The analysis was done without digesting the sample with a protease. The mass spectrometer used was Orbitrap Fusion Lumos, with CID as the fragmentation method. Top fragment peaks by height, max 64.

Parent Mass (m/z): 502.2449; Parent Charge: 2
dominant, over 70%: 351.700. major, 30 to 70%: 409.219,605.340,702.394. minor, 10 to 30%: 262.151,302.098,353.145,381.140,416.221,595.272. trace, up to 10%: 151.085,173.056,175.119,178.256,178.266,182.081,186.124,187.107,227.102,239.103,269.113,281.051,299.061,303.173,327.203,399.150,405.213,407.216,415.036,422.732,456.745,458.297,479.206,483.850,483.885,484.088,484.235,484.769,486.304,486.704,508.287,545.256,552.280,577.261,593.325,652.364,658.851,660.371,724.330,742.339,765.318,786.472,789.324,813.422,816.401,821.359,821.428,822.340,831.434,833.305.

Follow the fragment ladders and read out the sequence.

The precursor's neutral mass is 1002.475 Da, given m/z 502.2449 and charge 2+.

y ions read from the C-terminal end; the starting point is water plus a proton (19.018):
y1 175.119: +156.101 = R
y2 262.151: +87.032 = S
y3 409.219: +147.068 = F
y4 508.287: +99.068 = V
y5 605.340: +97.053 = P
y6 702.394: +97.054 = P
y7 831.434: +129.040 = E
The gap from the last y ion to the whole peptide (MH+) is 172.05, which corresponds to a gap that fits D + G (order open)

In the b series, reading runs from the N-terminus and begins at a proton (1.007):
b2 173.056: +172.049 = a gap that fits D + G (order open)
b3 302.098: +129.042 = E
b4 399.150: +97.052 = P
b6 595.272: +196.122 = a gap that fits P + V (order open)
b7 742.339: +147.067 = F
Beyond the last b ion, up to the whole peptide (MH+, less water): 243.13 = a gap that fits D + K, or R + S (order open)

So far the sequence reads [172.049]EPPVFSR, with masses in place of the unread parts.

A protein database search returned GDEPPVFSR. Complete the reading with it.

Gap 172.049 -> GD (172.048)
Its calculated mass is 1002.477 Da, and the precursor gives 1002.475.

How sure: 0.99
Ions assigned:
173.056: b(2)
175.119: y(1)
227.102: int(EP)
262.151: y(2)
302.098: b(3)
303.173: y(5)++
351.700: y(6)++
381.140: b(4)-H2O
399.150: b(4)
407.216: y(7)-H2O++
409.219: y(3)
416.221: y(7)++
508.287: y(4)
577.261: b(6)-H2O
595.272: b(6)
605.340: y(5)
702.394: y(6)
724.330: b(7)-H2O
742.339: b(7)
813.422: y(7)-H2O
831.434: y(7)